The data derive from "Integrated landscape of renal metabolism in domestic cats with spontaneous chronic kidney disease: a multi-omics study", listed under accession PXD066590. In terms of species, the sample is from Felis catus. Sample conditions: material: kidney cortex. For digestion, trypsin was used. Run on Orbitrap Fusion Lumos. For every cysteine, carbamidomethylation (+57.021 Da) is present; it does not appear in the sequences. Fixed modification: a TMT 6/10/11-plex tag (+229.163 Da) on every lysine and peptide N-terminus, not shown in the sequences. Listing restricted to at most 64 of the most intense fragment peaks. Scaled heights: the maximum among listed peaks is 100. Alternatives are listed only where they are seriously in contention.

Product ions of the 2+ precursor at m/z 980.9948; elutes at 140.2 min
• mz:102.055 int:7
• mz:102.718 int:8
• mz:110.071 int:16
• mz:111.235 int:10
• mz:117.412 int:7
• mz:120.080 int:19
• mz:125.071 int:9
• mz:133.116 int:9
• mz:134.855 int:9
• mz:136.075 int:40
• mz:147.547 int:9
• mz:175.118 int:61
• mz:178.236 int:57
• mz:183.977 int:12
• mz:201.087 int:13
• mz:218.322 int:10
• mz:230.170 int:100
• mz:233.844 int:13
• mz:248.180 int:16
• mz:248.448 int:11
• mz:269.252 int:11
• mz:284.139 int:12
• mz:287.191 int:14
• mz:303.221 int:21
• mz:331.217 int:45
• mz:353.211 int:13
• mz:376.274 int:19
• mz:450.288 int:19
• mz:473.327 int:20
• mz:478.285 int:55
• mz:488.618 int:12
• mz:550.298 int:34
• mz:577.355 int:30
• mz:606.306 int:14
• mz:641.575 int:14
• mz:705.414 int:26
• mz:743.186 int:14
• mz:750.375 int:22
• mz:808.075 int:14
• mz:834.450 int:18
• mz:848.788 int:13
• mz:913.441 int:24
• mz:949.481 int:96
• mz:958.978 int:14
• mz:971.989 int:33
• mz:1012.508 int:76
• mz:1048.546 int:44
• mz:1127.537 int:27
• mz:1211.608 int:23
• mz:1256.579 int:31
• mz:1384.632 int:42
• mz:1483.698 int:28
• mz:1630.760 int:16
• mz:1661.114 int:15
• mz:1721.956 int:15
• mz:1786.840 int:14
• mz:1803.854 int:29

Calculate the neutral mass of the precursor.
The neutral mass is 1959.975 Da, from (m/z − 1.00728) × 2.

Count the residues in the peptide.
A total of 14 residues.

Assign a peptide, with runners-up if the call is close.
TFVQEDVYAEFVER (99%)

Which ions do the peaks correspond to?
y1: 175.12
y4: 550.30
y6: 750.38
y7: 913.44
y8: 1012.51
y9: 1127.54
y10: 1256.58
y11: 1384.63
y12: 1483.70
y13: 1630.76
b1: 331.22
b2: 478.29
b3: 577.36
b4: 705.41
b5: 834.45
b6: 949.48
b7: 1048.55
b8: 1211.61
a1: 303.22
a2: 450.29
parent-H2O 2+: 971.99
internal AE: 201.09
immonium E: 102.06
immonium F: 120.08
immonium Y: 136.08
intact tag: 230.17